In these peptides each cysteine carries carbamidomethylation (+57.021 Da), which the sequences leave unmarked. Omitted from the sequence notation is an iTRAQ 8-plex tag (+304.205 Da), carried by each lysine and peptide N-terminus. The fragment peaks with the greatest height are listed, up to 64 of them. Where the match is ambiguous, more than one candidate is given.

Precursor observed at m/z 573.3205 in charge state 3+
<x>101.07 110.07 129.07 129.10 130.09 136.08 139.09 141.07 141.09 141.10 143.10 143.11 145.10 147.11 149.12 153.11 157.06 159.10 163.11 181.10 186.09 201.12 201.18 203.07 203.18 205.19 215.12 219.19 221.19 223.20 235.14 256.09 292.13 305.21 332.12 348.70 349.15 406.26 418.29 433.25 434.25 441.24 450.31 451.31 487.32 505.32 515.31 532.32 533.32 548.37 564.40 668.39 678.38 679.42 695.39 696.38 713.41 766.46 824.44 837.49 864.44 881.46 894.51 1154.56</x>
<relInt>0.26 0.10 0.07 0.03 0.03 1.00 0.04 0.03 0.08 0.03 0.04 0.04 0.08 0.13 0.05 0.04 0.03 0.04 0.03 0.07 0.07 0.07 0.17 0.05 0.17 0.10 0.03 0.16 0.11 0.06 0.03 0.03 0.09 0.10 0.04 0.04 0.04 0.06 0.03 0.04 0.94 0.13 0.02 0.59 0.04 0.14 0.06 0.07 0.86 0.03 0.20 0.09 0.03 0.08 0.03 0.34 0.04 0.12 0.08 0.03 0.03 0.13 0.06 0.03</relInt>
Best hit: EVYQGASDLK (confidence 99%)
PTMs: only the fixed ones; Molecular formula: C62[13C]14H124N18[15N]2O24; Intensity explained: 68%; Bonds covered: 9 of 9; Observed mass: 1716.940 Da; Residues whose order the peaks leave open: none
Assigned peaks: y1 (451.31); y2 (564.40); y3 (679.42); y4 (766.46); y5 (837.49); y6 (894.51); b1 (434.25); b2 (533.32); b3 (696.38); b4 (824.44); b5 (881.46); b8 (1154.56); b2-H2O (515.31); b5-NH3 (864.44); a1 (406.26); a2 (505.32); a3 (668.39); int(GA) (129.07); int(QG) (186.09); int(YQ) (292.13); int(YQG) (349.15); imm Q (101.07); imm Y (136.08)

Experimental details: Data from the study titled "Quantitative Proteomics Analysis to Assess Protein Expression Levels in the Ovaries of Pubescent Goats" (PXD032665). Material from Capra hircus was analysed. For digestion, trypsin was used. The spectra were recorded on Q Exactive HF.